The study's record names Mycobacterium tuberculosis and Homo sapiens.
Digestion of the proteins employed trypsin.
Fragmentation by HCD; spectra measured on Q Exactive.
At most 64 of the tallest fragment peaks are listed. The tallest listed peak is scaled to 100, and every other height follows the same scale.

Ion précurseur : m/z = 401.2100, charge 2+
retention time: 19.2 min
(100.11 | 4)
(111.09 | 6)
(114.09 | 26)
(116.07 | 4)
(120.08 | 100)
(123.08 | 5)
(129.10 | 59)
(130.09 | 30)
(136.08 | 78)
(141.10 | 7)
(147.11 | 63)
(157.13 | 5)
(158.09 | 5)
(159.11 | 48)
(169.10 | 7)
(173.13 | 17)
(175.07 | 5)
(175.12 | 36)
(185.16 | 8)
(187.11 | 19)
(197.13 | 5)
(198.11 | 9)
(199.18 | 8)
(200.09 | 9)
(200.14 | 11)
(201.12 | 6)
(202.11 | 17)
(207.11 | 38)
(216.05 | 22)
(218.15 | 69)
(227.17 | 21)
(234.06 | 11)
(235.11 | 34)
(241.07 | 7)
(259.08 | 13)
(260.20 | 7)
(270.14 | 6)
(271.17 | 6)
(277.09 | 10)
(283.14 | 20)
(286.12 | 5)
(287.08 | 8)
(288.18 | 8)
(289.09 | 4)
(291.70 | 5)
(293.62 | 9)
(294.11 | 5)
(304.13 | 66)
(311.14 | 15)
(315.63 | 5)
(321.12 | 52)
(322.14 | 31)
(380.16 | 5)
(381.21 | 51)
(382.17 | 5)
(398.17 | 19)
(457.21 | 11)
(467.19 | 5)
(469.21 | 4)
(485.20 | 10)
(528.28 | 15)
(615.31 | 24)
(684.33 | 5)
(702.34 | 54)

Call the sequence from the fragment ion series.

A neutral mass of 800.405 Da follows from the precursor at m/z 401.2100 with charge 2+.

y series, reading in from the C-terminus, initial value water plus a proton (19.018):
y1 147.11: +128.09 = K
y2 218.15: +71.04 = A
y3 381.21: +163.06 = Y
y4 528.28: +147.07 = F
y5 615.31: +87.03 = S
y6 702.34: +87.03 = S
Intact peptide (MH+) less the final y ion: 99.07 = V

The peptide comes out as VSSFYAK, calculated mass 800.407 Da.

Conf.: confident, 99%
Peak identities:
ion	m/z
immonium F	120.08
immonium Y	136.08
y_2	218.15
internal-SSF-18	304.13
y_1	147.11
y_1-18	129.10
y_6	702.34
y_3	381.21
a_2	159.11
internal-SF-28	207.11
internal-SF	235.11
internal-SSF	322.14
y_1-17	130.09
y_5	615.31
internal-FY-28	283.14
internal-SFY	398.17
b_2	187.11
internal-FY	311.14
y_4	528.28
y_2-18	200.14
internal-SSFY	485.20
b_2-18	169.10
y_2-17	201.12
internal-SS	175.07
internal-SFY-18	380.16
internal-FYA	382.17
y_6-18	684.33
internal-SFYA	469.21